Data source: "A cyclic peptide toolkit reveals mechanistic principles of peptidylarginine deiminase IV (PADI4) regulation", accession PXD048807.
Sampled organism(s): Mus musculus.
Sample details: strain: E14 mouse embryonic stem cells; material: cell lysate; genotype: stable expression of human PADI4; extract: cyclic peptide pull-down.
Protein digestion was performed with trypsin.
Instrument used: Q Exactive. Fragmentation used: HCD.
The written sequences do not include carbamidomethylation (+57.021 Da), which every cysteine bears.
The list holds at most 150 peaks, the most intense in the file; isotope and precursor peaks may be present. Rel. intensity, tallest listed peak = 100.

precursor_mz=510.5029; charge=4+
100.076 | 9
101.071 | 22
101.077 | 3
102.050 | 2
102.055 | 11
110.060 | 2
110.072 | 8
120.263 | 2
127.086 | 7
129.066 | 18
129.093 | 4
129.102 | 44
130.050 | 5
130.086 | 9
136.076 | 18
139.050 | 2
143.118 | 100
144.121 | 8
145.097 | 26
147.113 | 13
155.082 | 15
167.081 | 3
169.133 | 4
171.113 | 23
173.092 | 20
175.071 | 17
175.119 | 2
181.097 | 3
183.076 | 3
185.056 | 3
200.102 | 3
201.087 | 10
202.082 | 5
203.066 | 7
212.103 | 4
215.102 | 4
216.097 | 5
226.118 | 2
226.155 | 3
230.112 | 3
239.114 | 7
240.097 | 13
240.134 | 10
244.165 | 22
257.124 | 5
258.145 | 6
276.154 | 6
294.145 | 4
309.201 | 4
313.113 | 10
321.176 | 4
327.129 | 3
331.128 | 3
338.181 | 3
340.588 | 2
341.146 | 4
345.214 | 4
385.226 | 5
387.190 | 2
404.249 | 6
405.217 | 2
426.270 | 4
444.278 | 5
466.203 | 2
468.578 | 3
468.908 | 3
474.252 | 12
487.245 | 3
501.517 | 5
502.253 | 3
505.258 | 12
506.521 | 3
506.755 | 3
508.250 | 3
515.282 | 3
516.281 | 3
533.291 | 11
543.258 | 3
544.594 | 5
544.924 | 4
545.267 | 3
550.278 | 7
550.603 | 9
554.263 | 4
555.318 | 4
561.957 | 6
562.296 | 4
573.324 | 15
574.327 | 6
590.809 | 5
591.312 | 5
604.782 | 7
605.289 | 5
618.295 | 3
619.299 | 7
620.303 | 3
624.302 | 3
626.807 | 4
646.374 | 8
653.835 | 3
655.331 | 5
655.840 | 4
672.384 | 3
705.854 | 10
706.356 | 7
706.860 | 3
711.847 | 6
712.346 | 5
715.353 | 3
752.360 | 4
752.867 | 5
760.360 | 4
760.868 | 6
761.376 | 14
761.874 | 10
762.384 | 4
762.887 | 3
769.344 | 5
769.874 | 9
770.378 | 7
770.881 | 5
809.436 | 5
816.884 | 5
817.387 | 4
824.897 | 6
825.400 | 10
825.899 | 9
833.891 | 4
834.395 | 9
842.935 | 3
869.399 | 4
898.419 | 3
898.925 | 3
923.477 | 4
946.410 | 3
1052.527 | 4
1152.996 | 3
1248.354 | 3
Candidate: AVDSQQTEKENYLEKEK
Match confidence: 99%
Other candidates: none
Chemical formula: C86H139N23O34; Precursor error: -1.5 ppm; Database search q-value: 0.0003; Protein: Shugoshin 2A (Sgo2a, Q7TSY8); Residues: 1005-1021; Protein's organism: Mus musculus; Residues whose order the peaks leave open: A1-V2, D3-Q5
Fragment matches: [(147.113, "y_1"), (276.154, "y_2"), (404.249, "y_3"), (533.291, "y_4"), (646.374, "y_5"), (809.436, "y_6"), (405.217, "y_6^2"), (923.477, "y_7"), (1052.527, "y_8"), (590.809, "y_9^2"), (655.331, "y_10^2"), (705.854, "y_11^2"), (769.874, "y_12^2"), (171.113, "b_2"), (129.102, "y_1-H2O"), (130.086, "y_1-NH3"), (515.282, "y_4-H2O"), (760.868, "y_12-H2O^2"), (761.376, "y_12-NH3^2"), (824.897, "y_13-H2O^2"), (825.400, "y_13-NH3^2"), (143.118, "a_2"), (258.145, "a_3"), (487.245, "internal QTEK"), (101.071, "imm Q"), (102.055, "imm E"), (136.076, "imm Y"), (144.121, "a_2 iso1"), (591.312, "y_9^2 iso1"), (706.356, "y_11^2 iso1"), (706.860, "y_11^2 iso2"), (761.874, "y_12-NH3^2 iso1"), (770.378, "y_12^2 iso1"), (770.881, "y_12^2 iso2"), (825.899, "y_13-NH3^2 iso1")]